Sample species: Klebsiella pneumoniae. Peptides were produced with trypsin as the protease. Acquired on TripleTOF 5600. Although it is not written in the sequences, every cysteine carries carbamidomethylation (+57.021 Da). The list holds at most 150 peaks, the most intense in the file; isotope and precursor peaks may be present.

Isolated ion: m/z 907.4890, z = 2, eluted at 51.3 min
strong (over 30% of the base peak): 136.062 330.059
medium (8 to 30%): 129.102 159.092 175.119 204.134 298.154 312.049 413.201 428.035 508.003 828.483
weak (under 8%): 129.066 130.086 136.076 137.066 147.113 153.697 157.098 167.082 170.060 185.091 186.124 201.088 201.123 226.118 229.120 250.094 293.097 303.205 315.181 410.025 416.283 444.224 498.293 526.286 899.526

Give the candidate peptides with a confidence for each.
WKEGEATLAPSLDLVGK (99%)

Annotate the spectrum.
y1-H2O+ = 129.102, y1-NH3+ = 130.086, y1+ = 147.113, immonium W = 159.092, y2-H2O+ = 186.124, y2+ = 204.134, b2-NH3+ = 298.154, y3+ = 303.205, b2+ = 315.181, internal-PSLD = 413.201, y4+ = 416.283, b3+ = 444.224, y10-NH3++ = 498.293, internal-PSLDL = 526.286, y8+ = 828.483, y9+ = 899.526